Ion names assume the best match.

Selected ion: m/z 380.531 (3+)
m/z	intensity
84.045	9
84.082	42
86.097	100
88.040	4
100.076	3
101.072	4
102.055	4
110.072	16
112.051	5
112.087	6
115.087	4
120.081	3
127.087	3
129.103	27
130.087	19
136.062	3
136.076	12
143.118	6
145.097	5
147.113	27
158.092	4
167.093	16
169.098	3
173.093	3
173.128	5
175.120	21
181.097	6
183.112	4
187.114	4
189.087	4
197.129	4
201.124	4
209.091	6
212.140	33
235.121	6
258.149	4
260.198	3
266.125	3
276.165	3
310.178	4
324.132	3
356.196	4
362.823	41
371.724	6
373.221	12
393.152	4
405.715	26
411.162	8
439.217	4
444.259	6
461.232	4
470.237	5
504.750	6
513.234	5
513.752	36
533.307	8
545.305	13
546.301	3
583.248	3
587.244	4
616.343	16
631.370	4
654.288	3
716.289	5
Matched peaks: 175.120 -> y_1 +R | 276.165 -> y_2 +T | 373.221 -> y_3 +P | 187.114 -> y_3(2+) | 444.259 -> y_4 +A | 545.305 -> y_5 +T | 616.343 -> y_6 +A | 405.715 -> y_7(2+) +H[Carbamidomethyl] | 470.237 -> y_8(2+) +E | 513.752 -> y_9(2+) +S | 201.124 -> b_2 +LS | 158.092 -> y_1-17 | 356.196 -> y_3-17 | 461.232 -> y_8-18(2+) | 504.750 -> y_9-18(2+) | 183.112 -> b_2-18 | 173.128 -> a_2 | 145.097 -> internal-AT-28 | 169.098 -> internal-AP | 173.093 -> internal-AT | 266.125 -> internal-H[Carbamidomethyl]A | 324.132 -> internal-EH[Carbamidomethyl] | 393.152 -> internal-SEH[Carbamidomethyl]-18 | 411.162 -> internal-SEH[Carbamidomethyl] | 84.045 -> imm. E-18 | 86.097 -> imm. L/I | 102.055 -> imm. E | 110.072 -> imm. H | 112.087 -> imm. R-17
Candidate sequences:
1. LSEH[Carbamidomethyl]ATAPTR - fairly high
Modifications: carbamidomethylation on H4; Monoisotopic mass: 1138.5731 Da; Matched intensity: 50%; Protein's organism: Homo sapiens; Observed mass: 1138.571 Da; Residues the ladder does not order: none

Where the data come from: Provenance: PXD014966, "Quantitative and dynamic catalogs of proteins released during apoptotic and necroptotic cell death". Taxon: Homo sapiens. Recorded for this sample: time: 3 h; method: label-free. The digest was prepared with trypsin. These are HCD spectra.